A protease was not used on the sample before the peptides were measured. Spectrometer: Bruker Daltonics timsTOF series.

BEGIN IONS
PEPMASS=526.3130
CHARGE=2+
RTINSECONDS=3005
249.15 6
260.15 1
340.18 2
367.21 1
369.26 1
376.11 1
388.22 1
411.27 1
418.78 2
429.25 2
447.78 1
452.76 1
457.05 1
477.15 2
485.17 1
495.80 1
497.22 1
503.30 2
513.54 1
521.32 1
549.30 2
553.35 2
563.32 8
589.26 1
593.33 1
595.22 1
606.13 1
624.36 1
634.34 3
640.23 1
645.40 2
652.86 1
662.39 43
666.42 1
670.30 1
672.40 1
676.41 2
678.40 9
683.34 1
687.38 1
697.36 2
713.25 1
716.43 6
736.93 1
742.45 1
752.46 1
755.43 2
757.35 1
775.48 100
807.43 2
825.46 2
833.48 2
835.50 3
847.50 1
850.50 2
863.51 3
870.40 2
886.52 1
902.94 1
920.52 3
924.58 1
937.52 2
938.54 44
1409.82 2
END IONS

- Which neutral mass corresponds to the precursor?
  1050.611 Da, where the mass equals 2 times (m/z − 1.00728).

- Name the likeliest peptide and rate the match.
  IYIVRAFGL 99%

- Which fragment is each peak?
  249.15 is a2, 369.26 is int(IVR), 563.32 is y5, 645.40 is b5, 662.39 is y6, 716.43 is b6, 775.48 is y7, 863.51 is b7, 920.52 is b8, 938.54 is y8

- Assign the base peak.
  It is y7 at m/z 775.48: the last 7 residues (IVRAFGL), charge 1+.

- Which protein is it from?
  Dysferlin (DYSF, O75923), residues 1582 to 1590.

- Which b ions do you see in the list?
  b5, b6, b7 and b8.

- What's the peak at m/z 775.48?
  The identity of the m/z 775.48 peak is y7: the last 7 residues (IVRAFGL), charge 1+.